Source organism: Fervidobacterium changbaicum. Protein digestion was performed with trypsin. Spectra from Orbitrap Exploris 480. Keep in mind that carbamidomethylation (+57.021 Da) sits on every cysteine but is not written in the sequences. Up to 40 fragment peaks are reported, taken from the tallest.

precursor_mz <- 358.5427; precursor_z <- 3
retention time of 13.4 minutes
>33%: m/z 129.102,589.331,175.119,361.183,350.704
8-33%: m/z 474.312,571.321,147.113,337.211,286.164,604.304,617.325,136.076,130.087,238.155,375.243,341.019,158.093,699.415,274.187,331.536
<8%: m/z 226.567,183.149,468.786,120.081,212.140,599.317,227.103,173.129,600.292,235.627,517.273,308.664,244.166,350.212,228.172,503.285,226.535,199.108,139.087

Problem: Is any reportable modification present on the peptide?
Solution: Yes. The peptide carries the following: oxidation on M1.

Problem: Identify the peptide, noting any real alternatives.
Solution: M(+15.99)KVKPLGER [almost certain, 99%]

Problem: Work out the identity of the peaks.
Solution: y1 (175.119); y3 (361.183); y5 (571.321); prec-CH4SO+++ (337.211); y5++ (286.164); y1-NH3 (158.093); y6 (699.415); b2-CH4SO (212.140); y6++ (350.212)

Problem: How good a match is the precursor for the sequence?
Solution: m/z calculated: 358.5427. Resulting error: 0.0 ppm.

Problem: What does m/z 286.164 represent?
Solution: The identity of the m/z 286.164 peak is y5++: the last 5 residues (PLGER), charge 2+.